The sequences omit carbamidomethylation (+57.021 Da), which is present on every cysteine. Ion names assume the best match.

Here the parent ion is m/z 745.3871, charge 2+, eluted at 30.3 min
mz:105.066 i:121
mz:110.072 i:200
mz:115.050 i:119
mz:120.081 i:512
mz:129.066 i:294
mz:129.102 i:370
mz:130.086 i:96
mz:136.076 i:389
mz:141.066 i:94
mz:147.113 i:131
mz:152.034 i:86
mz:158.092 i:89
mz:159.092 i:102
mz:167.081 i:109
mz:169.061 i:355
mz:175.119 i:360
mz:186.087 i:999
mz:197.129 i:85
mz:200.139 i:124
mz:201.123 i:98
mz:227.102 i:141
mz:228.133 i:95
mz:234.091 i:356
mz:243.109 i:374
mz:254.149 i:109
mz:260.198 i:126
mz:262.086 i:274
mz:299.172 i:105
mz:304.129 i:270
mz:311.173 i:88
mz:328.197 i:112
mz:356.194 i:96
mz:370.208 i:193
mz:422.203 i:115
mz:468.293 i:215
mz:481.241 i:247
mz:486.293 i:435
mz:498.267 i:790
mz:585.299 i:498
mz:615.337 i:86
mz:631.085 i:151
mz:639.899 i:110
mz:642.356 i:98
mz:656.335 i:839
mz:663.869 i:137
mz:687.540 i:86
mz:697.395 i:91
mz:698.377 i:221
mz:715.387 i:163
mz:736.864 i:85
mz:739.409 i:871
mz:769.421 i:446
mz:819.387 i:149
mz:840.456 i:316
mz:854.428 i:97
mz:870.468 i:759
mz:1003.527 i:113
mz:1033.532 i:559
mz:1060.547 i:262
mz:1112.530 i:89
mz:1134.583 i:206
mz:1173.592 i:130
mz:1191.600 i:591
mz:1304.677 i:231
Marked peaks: 136.076 (imm. Y), 158.092 (a2), 169.061 (b2-NH3), 175.119 (y1), 186.087 (b2), 227.102 (PE internal), 299.172 (b3), 328.197 (a4), 356.194 (b4), 481.241 (y4-NH3), 498.267 (y4), 585.299 (y5), 656.335 (y6), 769.421 (y7), 870.468 (y8), 1033.532 (y9), 1134.583 (y10), 1173.592 (y11-H2O), 1191.600 (y11), 1304.677 (y12)
Ranking:
1. GQLGTYTIASPPER, high
Modified residues: none; Precursor error: +1.6 ppm; Share of listed intensity explained: 49%; Protein: Dedicator of cytokinesis protein 7 (DOCK7, Q96N67); Organism: Homo sapiens; Neutral mass: 1488.760 Da; Residues the ladder does not order: G1-Q2, P11-E13

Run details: The biological material was derived from Homo sapiens. Recorded for this sample: strain: HEK293T; material: cells; treatment: paclitaxel (mitotic arrest); time: mitosis; medium: DMEM with 10% fetal bovine serum; extract: anti-FLAG immunoprecipitation, in-gel digest. The digestion used trypsin. Fragmentation: HCD; instrument: Q Exactive HF.